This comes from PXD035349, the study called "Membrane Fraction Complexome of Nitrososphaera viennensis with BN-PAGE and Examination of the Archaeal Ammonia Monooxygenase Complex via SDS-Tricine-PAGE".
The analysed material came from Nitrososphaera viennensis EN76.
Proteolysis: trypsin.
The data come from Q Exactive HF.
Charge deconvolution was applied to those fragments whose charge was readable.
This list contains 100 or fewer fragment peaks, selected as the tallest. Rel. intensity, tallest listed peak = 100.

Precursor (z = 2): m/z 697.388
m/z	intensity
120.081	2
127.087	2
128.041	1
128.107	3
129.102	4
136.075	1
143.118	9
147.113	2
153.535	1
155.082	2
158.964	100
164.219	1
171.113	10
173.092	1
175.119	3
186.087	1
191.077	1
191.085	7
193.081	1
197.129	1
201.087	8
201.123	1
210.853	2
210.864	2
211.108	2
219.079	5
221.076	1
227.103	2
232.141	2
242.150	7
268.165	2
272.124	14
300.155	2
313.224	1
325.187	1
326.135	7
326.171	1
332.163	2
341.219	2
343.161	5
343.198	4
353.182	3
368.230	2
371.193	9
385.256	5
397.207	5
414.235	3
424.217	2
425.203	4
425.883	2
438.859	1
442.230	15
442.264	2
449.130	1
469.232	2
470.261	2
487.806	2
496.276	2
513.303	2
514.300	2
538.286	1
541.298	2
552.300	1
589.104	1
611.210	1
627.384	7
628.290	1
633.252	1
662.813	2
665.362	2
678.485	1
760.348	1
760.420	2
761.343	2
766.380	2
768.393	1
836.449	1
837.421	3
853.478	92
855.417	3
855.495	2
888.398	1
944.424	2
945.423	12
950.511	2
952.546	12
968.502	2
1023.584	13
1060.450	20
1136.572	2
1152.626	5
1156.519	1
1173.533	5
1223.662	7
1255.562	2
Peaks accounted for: 175.119 (y1); 385.256 (y3); 514.300 (y4); 627.384 (y5); 853.478 (y7); 952.546 (y8); 1023.584 (y9); 1152.626 (y10); 1223.662 (y11); 171.113 (b2); 242.150 (b3); 371.193 (b4); 442.230 (b5); 541.298 (b6); 368.230 (y3-17); 836.449 (y7-17); 353.182 (b4-18); 424.217 (b5-18); 143.118 (a2); 343.198 (a4); 414.235 (a5); 513.303 (a6); 173.092 (internal-AE-28); 197.129 (internal-VP); 201.087 (internal-AE); 227.103 (internal-PE); 268.165 (internal-AVP); 272.124 (internal-AEA); 300.155 (internal-VAE); 326.171 (internal-VPE); 397.207 (internal-EAVP); 469.232 (internal-PELE)
Rank 1: AVAEAVPELEPLR
Conf.: 0.99
Next best: -
Mods: none; Molecular formula: C62H104N16O20; Calculated monoisotopic mass: 1392.7613 Da; Matched intensity: 49%; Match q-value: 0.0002